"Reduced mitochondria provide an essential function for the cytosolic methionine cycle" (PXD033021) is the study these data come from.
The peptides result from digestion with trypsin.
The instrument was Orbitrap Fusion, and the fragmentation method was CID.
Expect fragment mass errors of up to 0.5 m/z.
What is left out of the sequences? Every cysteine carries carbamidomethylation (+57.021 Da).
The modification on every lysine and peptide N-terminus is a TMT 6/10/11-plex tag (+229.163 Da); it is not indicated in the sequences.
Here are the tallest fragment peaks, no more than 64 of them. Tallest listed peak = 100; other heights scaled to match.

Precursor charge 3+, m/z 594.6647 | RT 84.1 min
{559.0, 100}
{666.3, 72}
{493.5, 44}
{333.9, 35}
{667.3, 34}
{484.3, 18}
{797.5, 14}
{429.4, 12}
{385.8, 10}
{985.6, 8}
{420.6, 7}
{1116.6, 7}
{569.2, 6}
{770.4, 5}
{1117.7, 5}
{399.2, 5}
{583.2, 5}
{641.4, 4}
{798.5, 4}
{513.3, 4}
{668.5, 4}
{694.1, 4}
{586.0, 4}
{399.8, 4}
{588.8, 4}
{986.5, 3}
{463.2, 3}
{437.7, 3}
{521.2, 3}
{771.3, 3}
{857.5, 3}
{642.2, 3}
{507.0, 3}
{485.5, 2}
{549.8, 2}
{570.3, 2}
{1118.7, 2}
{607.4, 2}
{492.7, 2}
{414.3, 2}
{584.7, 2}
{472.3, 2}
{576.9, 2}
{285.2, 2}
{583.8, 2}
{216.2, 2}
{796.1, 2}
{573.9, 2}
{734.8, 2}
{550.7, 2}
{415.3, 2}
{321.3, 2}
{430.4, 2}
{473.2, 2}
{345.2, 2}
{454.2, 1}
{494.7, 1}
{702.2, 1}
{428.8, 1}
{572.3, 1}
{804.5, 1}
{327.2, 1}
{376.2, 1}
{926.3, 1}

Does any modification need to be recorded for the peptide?
No modification to report.

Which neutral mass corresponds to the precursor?
The m/z less the proton mass (1.00728), all multiplied by 3, is 1780.972 Da.

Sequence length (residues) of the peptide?
The peptide is 14 residues long.

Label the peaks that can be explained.
y_4+: 472.3
y_5+ +P: 569.2
y_5++: 285.2
y_6+ +P: 666.3
y_6++: 333.9
y_7+ +M: 797.5
y_7++: 399.2
y_8++ +Q: 463.2
y_9++ +S: 507.0
b_2+ +AI: 414.3
b_3+ +V: 513.3
b_4+ +Q: 641.4
b_5+ +E: 770.4
b_5++: 385.8
b_6+ +S: 857.5
b_6++: 429.4
b_7+ +Q: 985.6
b_7++: 493.5
b_8+ +M: 1116.6
b_8++: 559.0
b_9++ +P: 607.4
b_7-H2O++: 484.3
b_8-H2O++: 549.8
p-H2O+++: 588.8
y_5+ isotope: 570.3
y_6+ isotope: 667.3
b_5+ isotope: 771.3
y_7+ isotope: 798.5
b_7+ isotope: 986.5
b_8+ isotope: 1117.7

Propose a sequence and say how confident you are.
AIVQESQMPPPTVR - 99%

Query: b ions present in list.
b2, b3, b4, b5, b6, b7, b8 and b9.